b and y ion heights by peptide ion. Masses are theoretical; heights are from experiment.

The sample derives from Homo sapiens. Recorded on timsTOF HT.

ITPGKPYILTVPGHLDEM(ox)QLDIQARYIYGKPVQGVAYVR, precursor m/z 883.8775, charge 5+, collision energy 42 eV
215.139 45 b2
274.187 35 y2
369.213 20 b4
435.758 43 b8++
437.251 30 y3
446.256 29 y8++
494.782 52 y9++
497.308 26 b5
508.288 58 y4
542.824 36 b10++
558.830 47 y10++
587.341 51 y11++
592.358 51 b11++
607.356 46 y5
664.378 54 y6
669.395 26 b13++
737.924 26 b14++
757.424 23 b7
792.436 33 y7
794.466 37 b15++
806.946 64 y14++
851.980 29 b16++
870.508 30 b8
884.996 28 y15++
891.505 27 y8
916.501 49 b17++
920.515 32 y16++
983.592 29 b9
988.557 35 y9
990.019 37 b18++
1041.086 100 y18++
1084.640 19 b10
1098.600 25 y19++
1155.142 28 y20++
1168.104 31 b21++
1173.674 16 y11
1183.708 14 b11
1219.171 66 y21++
1224.646 28 b22++
1288.675 28 b23++
1292.689 26 y22++
1357.210 16 y23++
1414.724 39 y24++
1616.832 19 y28++

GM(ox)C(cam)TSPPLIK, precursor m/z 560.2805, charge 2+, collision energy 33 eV
205.064 66 b2
365.095 46 b3
470.334 100 y4
553.174 85 b5
567.386 75 y5
654.419 37 y6
747.280 40 b7
755.466 40 y7
860.364 38 b8
915.497 46 y8
973.448 50 b9

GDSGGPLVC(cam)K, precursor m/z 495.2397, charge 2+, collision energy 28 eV
260.088 51 b3
307.143 100 y2
406.212 26 y3
519.296 53 y4
584.267 27 b7
616.349 30 y5
673.370 30 y6
683.336 40 b8
730.392 19 y7
817.424 58 y8
843.367 33 b9

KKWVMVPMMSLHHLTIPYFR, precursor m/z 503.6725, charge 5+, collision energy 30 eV
485.251 100 y3
542.345 50 b4
582.303 66 y4
673.385 43 b5
692.380 53 y11++
695.388 46 y5
772.454 58 b6
796.435 50 y6
909.519 72 y7

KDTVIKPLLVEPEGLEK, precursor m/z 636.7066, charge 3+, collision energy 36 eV
244.129 35 b2
276.155 10 y2
336.682 23 y6++
389.239 11 y3
391.742 20 b7++
444.245 28 b4
446.261 8 y4
448.284 23 b8++
504.826 24 b9++
557.329 15 b5
575.304 27 y5
612.348 14 y11++
618.882 23 b11++
667.408 24 b12++
672.356 100 y6
676.395 9 y12++
685.424 19 b6
732.937 14 y13++
760.440 11 b14++
782.471 15 y14++
801.399 58 y7
881.503 9 b16++
890.509 23 y16++
895.561 12 b8
900.467 56 y8
1008.645 15 b9
1013.551 15 y9
1107.714 10 b10
1126.635 23 y10
1223.688 28 y11
1236.756 14 b11
1351.783 10 y12

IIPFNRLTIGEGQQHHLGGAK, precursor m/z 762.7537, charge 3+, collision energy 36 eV
516.770 41 y10++
582.336 23 y6
908.482 20 y17++
1030.543 100 y19++
1032.533 26 y10
1087.085 23 y20++
1218.597 46 y12

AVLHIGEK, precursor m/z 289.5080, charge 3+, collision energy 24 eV
276.155 100 y2
333.177 89 y3
421.256 53 b4
446.261 69 y4
583.320 62 y5
696.404 81 y6